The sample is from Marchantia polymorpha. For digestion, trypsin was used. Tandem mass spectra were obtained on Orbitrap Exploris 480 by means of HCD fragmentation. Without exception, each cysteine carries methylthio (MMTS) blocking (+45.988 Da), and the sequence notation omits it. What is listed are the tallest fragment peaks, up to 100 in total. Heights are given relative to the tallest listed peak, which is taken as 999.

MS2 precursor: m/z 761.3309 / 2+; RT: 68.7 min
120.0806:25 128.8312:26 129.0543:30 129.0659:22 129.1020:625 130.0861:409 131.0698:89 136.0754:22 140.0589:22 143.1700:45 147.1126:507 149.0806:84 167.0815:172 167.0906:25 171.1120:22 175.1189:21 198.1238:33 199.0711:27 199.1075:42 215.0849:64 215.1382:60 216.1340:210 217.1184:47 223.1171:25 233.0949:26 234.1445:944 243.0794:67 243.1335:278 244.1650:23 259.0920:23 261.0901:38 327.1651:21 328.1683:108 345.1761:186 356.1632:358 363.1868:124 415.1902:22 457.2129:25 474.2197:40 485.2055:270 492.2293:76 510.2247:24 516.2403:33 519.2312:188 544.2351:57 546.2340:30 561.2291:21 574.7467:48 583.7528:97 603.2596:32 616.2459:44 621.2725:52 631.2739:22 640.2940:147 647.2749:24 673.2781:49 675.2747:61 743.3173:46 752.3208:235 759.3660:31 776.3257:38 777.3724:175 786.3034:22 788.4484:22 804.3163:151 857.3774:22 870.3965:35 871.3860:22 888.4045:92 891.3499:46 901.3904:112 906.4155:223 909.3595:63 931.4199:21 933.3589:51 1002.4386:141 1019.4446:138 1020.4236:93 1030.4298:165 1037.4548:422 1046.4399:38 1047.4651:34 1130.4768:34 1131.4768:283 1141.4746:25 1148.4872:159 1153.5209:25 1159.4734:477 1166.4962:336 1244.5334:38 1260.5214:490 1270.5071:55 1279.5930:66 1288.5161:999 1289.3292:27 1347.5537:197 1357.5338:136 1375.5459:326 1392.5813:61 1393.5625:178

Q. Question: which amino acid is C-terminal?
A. K (lysine).

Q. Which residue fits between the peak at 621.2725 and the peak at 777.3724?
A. The spacing comes out at 156.0999. That corresponds to arginine (R), residue mass 156.1011.

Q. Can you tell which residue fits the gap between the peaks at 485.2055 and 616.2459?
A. They sit 131.0404 apart, and that matches methionine (M) (residue mass 131.0405).

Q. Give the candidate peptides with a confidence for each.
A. (pyro)-QMLEMEREEESK, probability 0.99

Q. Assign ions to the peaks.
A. y1-H2O 129.1020, y1-NH3 130.0861, y1 147.1126, a2 215.0849, internal LE-CO 215.1382, y2-H2O 216.1340, y2-NH3 217.1184, internal EM-CO 233.0949, y2 234.1445, b2 243.0794, internal LE 243.1335, internal EE 259.0920, internal EM 261.0901, a3 328.1683, y3-H2O 345.1761, b3 356.1632, y3 363.1868, internal ERE 415.1902, a4 457.2129, y4-H2O 474.2197, b4 485.2055, y4 492.2293, y8-H2O 2+ 510.2247, y8 2+ 519.2312, internal EREE 544.2351, internal EMER 546.2340, y9-H2O 2+ 574.7467, y9 2+ 583.7528, y5-H2O 603.2596, b5 616.2459, y5 621.2725, y10 2+ 640.2940, precursor-H2O 2+ 752.3208, y6-H2O 759.3660, y6 777.3724, y7-H2O 888.4045, b7 901.3904, y7 906.4155, a8 1002.4386, y8-H2O 1019.4446, y8-NH3 1020.4236, b8 1030.4298, y8 1037.4548, a9 1131.4768, y9-H2O 1148.4872, b9 1159.4734, y9 1166.4962, a10 1260.5214, b10-H2O 1270.5071, y10 1279.5930, b10 1288.5161, a11 1347.5537, b11-H2O 1357.5338, b11 1375.5459

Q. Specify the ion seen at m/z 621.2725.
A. m/z: 621.2725 | Ion: y5 | Description: the last 5 residues (EEESK), charge 1+

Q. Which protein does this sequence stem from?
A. Eukaryotic translation initiation factor 3 subunit A (Mp_4g02610, A0AAF6B5K3), residues 581 to 592 (not unique: other genes encoding it, 1).

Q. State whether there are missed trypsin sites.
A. No cut occurred after R7, so the count is 1.

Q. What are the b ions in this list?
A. b2, b3, b4, b5, b7, b8, b9, b10 and b11.